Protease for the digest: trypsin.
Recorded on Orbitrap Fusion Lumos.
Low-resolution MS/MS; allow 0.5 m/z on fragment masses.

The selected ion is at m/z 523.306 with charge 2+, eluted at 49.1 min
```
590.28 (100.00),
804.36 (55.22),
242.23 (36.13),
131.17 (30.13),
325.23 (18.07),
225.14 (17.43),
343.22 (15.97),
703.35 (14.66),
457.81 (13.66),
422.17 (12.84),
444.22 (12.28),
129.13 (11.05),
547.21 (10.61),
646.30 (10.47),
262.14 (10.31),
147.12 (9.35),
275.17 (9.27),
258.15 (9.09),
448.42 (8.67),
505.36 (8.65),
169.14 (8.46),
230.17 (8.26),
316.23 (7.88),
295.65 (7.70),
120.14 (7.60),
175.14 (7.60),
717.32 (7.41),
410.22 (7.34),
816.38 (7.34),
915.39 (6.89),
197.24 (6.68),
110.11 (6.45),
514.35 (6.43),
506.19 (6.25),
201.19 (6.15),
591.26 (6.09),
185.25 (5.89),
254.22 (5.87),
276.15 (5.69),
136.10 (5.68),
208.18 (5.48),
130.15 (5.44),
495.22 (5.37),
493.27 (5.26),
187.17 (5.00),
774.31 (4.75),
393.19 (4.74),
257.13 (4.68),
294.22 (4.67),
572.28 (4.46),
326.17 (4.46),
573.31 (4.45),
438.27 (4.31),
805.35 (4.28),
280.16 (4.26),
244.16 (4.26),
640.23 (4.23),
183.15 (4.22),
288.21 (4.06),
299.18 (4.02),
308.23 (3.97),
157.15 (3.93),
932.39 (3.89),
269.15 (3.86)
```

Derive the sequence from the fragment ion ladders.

Precursor (2+) at m/z 523.306: neutral mass 1044.597 Da.

y series (read from the C-terminus; start 19.018, water plus a proton):
y1 147.12: +128.10 = K/Q
y2 275.17: +128.05 = K/Q
y3 422.17: +147.00 = F
y4 493.27: +71.10 = A
y5 590.28: +97.01 = P
y6 703.35: +113.07 = L/I
y7 804.36: +101.01 = T
What is left from the last y ion to MH+: 241.24 = a gap that could be K/Q + L/I

b ladder (N-terminus first), start = proton (1.007):
b2 242.23: +241.22 = a gap that could be K/Q + L/I
b3 343.22: +100.99 = T

What the steps support is (241.22 Da)TLPAF(K/Q)(K/Q); they leave the rest open. Read L as L or I.

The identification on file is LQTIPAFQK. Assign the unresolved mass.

LQ accounts for the 241.22 gap (calc. 241.143).
The peptide's calculated mass is 1044.597 Da.

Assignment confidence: very high, 99%
Peaks accounted for: 590.28 is y5, 804.36 is y7, 242.23 is b2, 325.23 is b3-H2O, 225.14 is b2-NH3, 343.22 is b3, 703.35 is y6, 457.81 is y8-H2O++, 422.17 is y3, 129.13 is y1-H2O, 147.12 is y1, 275.17 is y2, 258.15 is y2-NH3, 295.65 is y5++, 120.14 is Imm-F, 915.39 is y8-NH3, 514.35 is precursor-H2O++, 591.26 is y5 iso1, 493.27 is y4, 257.13 is y2-H2O, 572.28 is y5-H2O, 438.27 is b4-H2O, 805.35 is y7 iso1